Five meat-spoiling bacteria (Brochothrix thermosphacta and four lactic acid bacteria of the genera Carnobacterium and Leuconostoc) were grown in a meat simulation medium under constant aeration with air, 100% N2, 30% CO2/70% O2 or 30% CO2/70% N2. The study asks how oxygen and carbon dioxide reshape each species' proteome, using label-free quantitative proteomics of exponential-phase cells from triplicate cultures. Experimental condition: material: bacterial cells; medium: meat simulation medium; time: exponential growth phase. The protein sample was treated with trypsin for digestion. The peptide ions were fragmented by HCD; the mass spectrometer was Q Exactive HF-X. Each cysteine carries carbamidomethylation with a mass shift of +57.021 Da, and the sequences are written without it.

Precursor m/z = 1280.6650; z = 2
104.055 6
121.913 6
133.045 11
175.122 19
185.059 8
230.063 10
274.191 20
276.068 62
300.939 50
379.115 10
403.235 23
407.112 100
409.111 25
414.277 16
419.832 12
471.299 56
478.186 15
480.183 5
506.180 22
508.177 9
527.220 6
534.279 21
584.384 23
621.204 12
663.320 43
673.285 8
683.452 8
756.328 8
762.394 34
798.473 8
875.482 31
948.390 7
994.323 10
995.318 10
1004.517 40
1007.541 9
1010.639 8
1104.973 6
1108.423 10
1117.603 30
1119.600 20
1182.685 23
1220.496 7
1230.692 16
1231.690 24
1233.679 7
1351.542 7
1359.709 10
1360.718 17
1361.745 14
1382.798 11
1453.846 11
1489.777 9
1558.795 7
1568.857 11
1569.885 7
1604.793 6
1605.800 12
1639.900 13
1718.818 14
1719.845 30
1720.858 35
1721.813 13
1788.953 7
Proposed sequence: VDGDGTQTFADATVGDVLDVIGPLGK (very likely)
Precursor mass error: +17.6 ppm
Share of listed intensity explained: 18%
Precursor neutral mass: 2559.315 Da
Ion assignments: 414.277 y4; 471.299 y5 +G; 584.384 y6 +I; 683.452 y7 +V; 798.473 y8 +D; 1010.639 y10 +VL; 1182.685 y12 +GD; 1382.798 y14 +TV; 1453.846 y15 +A; 1568.857 y16 +D; 1639.900 y17 +A; 673.285 b7; 527.220 b6-18; 756.328 b8-18